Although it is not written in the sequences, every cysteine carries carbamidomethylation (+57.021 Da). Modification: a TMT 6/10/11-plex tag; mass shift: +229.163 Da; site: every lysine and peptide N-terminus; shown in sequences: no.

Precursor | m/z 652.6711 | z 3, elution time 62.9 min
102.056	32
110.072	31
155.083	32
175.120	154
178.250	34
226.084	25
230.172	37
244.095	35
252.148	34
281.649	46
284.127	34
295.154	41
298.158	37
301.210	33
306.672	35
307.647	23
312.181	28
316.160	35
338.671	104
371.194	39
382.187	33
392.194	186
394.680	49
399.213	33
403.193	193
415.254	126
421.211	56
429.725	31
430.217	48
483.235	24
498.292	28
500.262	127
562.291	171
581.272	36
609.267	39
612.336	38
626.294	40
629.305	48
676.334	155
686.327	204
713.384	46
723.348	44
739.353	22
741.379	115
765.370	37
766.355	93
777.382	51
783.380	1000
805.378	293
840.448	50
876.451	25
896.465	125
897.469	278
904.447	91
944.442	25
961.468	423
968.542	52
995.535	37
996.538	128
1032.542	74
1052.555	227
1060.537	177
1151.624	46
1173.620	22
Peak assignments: y1 +R 175.120, y2 +H 312.181, y3 +S 399.213, y4 +T 500.262, y5 +E 629.305, y6 +G 686.327, y7 +P 783.380, y7++ 392.194, y8 +I 896.465, y9 +V 995.535, y10 +G 1052.555, y11 +V 1151.624, b1 +A 301.210, b2 +N 415.254, b3 +M[Oxidation] 562.291, b4 +N 676.334, b5 +E 805.378, b6 +V 904.447, b7 +G 961.468, b8 +V 1060.537, b9 +I 1173.620, y2-NH3 295.154, y3-NH3 382.187, y4-NH3 483.235, y7-H2O 765.370, y7-NH3 766.355, b3-CH4SO 498.292, b4-CH4SO 612.336, b5-CH4SO 741.379, b6-CH4SO 840.448, b7-CH4SO 897.469, b7-NH3 944.442, b8-CH4SO 996.538, a5 777.382, a6 876.451, a8 1032.542, int(PG) 155.083, int(NE-H2O) 226.084, int(NE) 244.095, int(PGE) 284.127, int(PGETSH) 609.267, E immonium 102.056, H immonium 110.072, tag ion 230.172
Proposed sequence: ANM[Oxidation]NEVGVIPGETSHR
Assignment confidence: firm
Formula: C78[13C]4H135N24[15N]O28S
Calculated monoisotopic mass: 1954.9734 Da
Intensity explained: 83%
Backbone bonds with an ion: 15 of 15
Protein's organism: Desulfitobacterium hafniense
Observed mass: 1954.991 Da
Residues the ladder does not order: none

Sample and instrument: Species: Desulfitobacterium hafniense DCB-2. Sample details: strain: DCB-2; material: cells; extract: OFF-Gel peptide fraction; fraction: 04. Digestion: trypsin. MS2 spectra: HCD, acquired on Orbitrap Fusion Lumos.